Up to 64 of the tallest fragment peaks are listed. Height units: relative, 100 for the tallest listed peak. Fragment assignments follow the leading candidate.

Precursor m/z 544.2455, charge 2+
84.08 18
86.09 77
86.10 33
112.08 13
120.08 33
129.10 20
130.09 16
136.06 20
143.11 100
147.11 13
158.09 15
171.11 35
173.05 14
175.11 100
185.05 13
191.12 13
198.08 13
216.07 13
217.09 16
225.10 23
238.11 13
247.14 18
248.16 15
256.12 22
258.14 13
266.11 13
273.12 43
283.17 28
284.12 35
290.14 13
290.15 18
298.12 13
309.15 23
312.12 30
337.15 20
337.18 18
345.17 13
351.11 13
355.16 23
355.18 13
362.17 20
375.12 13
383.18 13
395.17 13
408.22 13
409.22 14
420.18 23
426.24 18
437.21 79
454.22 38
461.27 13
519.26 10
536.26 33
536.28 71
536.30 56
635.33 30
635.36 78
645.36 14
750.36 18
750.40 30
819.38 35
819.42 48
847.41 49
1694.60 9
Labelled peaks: Imm-L/I 86.10, b2 171.11, y2-NH3 273.12, b4-H3PO4 355.16, internal VFD 362.17, y3-NH3 420.18, y3 437.21, y4-NH3 519.26, y4 536.28, y5 635.36
Call: GIS(+79.97)DVVFDR
ID confidence: 99%
Modified residues: phosphorylation on S3
Matched intensity: 24%
Backbone bonds with an ion: 4 of 8
Source protein: Large ribosomal subunit protein uL18 (rplR, P46899)
Residues: 89-97

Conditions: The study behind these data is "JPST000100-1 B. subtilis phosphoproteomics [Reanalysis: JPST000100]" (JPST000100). Sample from Bacillus subtilis. Sample details: extract: phosphopeptide enrichment. The digest was prepared with trypsin. Acquired on TripleTOF 5600.